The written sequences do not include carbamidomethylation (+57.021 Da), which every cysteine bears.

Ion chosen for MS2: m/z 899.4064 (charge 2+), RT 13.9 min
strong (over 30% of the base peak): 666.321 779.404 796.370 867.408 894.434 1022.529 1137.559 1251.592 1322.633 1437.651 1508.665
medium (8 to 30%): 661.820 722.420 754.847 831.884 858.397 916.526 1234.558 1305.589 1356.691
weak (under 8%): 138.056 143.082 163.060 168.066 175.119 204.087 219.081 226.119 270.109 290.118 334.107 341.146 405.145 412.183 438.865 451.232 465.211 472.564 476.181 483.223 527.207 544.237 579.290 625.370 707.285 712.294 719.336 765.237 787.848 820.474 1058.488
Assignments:
mz,ion
175.119,y1
451.232,y3
579.290,y4
666.321,y5
779.404,y6
894.434,y7
1022.529,y8
1137.559,y9
1251.592,y10
1322.633,y11
661.820,y11 2+
1437.651,y12
719.336,y12 2+
754.847,y13 2+
143.082,b2
290.118,b3
476.181,b5
1234.558,y10-NH3
226.119,b3-CH4SO
412.183,b5-CH4SO
483.223,b6-CH4SO
712.294,b8-CH4SO
867.408,precursor-CH4SO 2+
219.081,int AM(ox)
334.107,int M(ox)AD
405.145,int AM(ox)AD
Proposed peptide: AAM(ox)ADANDKDLSQFER [very strong]
Mass error: -0.9 ppm
Share of listed intensity explained: 77%
Bond coverage: 13 of 15
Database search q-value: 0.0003
Order not shown by the fragments: F14-E15

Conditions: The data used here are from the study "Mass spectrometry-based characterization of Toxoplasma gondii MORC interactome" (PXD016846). The study's record names Toxoplasma gondii RH and Toxoplasma gondii PRU. Sample details: genotype: HA-Flag-tagged MORC, ku80 knockout; material: parasite cell extract, affinity purified eluate gel band; treatment: anti-FLAG pull-down of MORC. Proteolytic enzyme: trypsin.